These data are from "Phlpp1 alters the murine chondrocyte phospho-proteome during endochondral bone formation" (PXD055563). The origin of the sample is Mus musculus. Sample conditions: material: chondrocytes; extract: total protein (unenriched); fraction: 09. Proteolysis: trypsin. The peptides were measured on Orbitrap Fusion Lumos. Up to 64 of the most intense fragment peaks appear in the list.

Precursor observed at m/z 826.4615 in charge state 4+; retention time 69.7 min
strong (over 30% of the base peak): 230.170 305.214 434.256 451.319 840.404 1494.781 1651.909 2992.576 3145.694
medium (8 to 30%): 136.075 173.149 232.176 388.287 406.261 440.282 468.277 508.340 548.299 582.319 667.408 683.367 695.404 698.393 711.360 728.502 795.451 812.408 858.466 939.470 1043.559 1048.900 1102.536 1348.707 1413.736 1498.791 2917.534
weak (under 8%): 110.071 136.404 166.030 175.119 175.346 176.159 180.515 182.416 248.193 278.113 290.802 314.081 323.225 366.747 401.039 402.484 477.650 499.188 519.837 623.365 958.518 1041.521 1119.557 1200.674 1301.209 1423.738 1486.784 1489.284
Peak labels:
  1651.909 p++
  840.404 b_4
  305.214 intact tag
  451.319 y_1
  434.256 b_1
  1102.536 b_6
  939.470 b_5
  548.299 b_2
  711.360 b_3
  812.408 a_4
  136.075 imm(Y)
  683.367 a_3
  406.261 a_1
Proposed peptide: (tmtpro)-ENYEVYK(tmtpro)QEQEEELK(tmtpro)K(tmtpro)
Estimated confidence: 0.90
Elemental formula: C123[13C]28H240N26[15N]8O46 | Theoretical neutral mass: 3301.8188 Da | Share of listed intensity explained: 38% | Cleavages seen: 7 of 15 | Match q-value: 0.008 | From protein: DnaJ homolog subfamily C member 25 (Dnajc25, A2ALW5) | Order taken from the database: K7-K15